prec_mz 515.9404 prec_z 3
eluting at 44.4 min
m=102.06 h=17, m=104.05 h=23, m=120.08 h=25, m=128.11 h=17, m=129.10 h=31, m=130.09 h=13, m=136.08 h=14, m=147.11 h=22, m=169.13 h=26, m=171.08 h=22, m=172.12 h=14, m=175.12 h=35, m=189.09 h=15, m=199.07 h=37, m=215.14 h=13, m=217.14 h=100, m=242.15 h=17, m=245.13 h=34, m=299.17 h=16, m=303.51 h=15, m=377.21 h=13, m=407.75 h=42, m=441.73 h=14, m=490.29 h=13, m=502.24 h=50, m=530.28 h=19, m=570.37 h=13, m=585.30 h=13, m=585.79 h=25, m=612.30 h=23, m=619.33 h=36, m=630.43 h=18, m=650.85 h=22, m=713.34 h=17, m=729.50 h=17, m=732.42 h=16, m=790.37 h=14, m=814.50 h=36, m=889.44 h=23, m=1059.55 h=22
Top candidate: MRVDPNTLELTEK, 99%
Intensity explained: 28% | Bond coverage: 7 of 12 | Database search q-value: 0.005
Ion assignments:
102.06  immonium E
104.05  immonium M
129.10  y1-H2O
130.09  y1-NH3
147.11  y1
377.21  y3
490.29  y4
502.24  b4
585.30  b10++
619.33  y5
713.34  b6
732.42  y6

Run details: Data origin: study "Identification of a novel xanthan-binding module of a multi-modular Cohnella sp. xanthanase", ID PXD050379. The sample is from Cohnella sp. Sample conditions: strain: 56 VKM B-36720; genome: JAZDQE000000000; material: culture supernatant (secretome); extract: in-gel tryptic digest. Enzyme: trypsin. For these measurements the instrument was Q Exactive HF and fragmentation was done by HCD.